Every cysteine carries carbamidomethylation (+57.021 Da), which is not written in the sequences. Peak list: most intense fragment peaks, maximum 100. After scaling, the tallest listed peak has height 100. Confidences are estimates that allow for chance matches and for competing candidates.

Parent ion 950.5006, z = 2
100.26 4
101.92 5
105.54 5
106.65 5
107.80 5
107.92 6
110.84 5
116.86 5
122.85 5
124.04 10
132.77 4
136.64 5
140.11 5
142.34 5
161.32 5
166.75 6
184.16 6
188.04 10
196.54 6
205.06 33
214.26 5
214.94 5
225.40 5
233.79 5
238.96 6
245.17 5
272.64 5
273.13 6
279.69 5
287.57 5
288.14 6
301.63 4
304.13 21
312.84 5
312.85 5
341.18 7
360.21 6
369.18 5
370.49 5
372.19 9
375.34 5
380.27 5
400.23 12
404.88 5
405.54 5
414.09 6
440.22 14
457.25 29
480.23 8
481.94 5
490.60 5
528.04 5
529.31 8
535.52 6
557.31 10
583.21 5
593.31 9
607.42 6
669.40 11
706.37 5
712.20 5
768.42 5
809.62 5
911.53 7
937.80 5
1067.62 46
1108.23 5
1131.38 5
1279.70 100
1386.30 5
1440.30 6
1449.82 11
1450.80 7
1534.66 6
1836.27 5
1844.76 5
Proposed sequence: GM(+15.99)VFGIPDGVLELVPQRG [strong]
Mods: oxidation on M2
Calculated monoisotopic mass: 1898.9924 Da
Explained intensity: 42%
Bonds covered: 7 of 17
Protein match: Basement membrane-specific heparan sulfate proteoglycan core protein (HSPG2, P98160)
Taxon: Homo sapiens
Measured neutral mass: 1898.987 Da
Assignments: 457.25: y4 | 669.40: y6 | 911.53: y8 | 1067.62: y10 | 1279.70: y12 | 205.06: b2 | 304.13: b3 | 440.22: y4-NH3 | 557.31: b6-CH4SO | 369.18: int PDGV

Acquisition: Material from Homo sapiens was analysed. Sample details: clinical group: histologically normal; time: adult; material: lung; extract: SDS-PAGE gel protein fractionation; method: gel fractionation, LTQ Orbitrap Velos; fraction: 01. Fragmentation by HCD.